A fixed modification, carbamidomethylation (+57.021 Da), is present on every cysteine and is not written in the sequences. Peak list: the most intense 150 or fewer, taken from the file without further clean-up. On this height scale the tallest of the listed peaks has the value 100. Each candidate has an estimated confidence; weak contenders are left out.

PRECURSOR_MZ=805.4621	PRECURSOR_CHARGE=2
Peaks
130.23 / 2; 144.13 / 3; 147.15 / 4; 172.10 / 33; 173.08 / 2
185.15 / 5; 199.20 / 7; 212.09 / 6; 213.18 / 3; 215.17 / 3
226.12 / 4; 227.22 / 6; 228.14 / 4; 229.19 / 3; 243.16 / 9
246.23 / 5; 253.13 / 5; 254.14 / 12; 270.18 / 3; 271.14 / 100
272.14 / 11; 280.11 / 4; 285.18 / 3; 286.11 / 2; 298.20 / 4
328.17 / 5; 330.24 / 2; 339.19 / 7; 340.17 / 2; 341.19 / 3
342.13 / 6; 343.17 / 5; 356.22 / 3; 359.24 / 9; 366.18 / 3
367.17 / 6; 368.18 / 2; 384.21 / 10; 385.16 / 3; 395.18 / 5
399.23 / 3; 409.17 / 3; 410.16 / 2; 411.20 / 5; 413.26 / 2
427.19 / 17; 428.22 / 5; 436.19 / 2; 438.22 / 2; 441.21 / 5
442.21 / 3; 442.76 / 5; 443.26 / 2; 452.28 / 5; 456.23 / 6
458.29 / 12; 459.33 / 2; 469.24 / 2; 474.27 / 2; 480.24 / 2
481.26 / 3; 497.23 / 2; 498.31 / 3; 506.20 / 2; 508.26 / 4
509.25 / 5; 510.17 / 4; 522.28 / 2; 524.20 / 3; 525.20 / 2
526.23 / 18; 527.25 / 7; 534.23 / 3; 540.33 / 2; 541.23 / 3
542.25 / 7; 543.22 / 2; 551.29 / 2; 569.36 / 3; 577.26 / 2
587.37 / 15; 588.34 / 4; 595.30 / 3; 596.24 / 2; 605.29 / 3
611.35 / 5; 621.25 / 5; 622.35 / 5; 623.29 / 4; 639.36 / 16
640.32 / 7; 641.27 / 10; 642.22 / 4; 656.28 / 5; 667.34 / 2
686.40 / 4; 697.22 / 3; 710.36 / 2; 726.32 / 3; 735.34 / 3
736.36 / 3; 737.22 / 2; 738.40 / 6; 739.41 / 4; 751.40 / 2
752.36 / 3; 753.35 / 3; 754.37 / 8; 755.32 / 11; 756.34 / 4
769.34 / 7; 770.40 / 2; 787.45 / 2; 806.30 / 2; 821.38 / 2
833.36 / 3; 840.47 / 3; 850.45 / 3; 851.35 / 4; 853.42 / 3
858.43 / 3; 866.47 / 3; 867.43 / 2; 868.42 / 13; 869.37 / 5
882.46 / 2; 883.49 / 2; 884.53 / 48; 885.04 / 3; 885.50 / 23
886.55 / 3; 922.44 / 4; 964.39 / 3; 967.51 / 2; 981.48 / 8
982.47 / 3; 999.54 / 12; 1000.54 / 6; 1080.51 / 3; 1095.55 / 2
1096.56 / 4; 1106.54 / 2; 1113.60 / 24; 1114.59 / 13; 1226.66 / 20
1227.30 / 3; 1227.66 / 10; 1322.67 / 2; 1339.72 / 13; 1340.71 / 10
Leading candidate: NGVILNDPTVEVLVK - 0.99
Molecular formula: C72H124N18O23
Error: +0.6 ppm
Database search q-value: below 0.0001
Protein's organism: Trichodesmium erythraeum
Precursor neutral mass: 1608.910 Da
Peak identities: 144.13 -> a2+ | 147.15 -> y1+ | 172.10 -> b2+ | 243.16 -> a3+ | 246.23 -> y2+ | 253.13 -> b3-H2O+ | 254.14 -> b3-NH3+ | 271.14 -> b3+ | 356.22 -> a4+ | 359.24 -> y3+ | 366.18 -> b4-H2O+ | 367.17 -> b4-NH3+ | 368.18 -> b4-NH3+ iso1 | 384.21 -> b4+ | 385.16 -> b4+ iso1 | 458.29 -> y4+ | 459.33 -> y4+ iso1 | 480.24 -> b5-NH3+ | 497.23 -> b5+ | 569.36 -> y5-H2O+ | 587.37 -> y5+ | 588.34 -> y5+ iso1 | 611.35 -> b6+ | 686.40 -> y6+ | 726.32 -> b7+ | 787.45 -> y7+ | 866.47 -> y8-H2O+ | 884.53 -> y8+ | 981.48 -> y9-H2O+ | 999.54 -> y9+ | 1000.54 -> y9+ iso1 | 1095.55 -> y10-H2O+ | 1096.56 -> y10-NH3+ | 1113.60 -> y10+ | 1114.59 -> y10+ iso1 | 1226.66 -> y11+ | 1339.72 -> y12+ | 1340.71 -> y12+ iso1

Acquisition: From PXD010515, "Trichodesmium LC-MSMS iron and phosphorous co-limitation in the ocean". Material from Trichodesmium erythraeum IMS101 was analysed. Sample details: strain: IMS101. For digestion, trypsin was used. The instrument used was Orbitrap Fusion. Expect fragment mass errors of up to 0.5 m/z.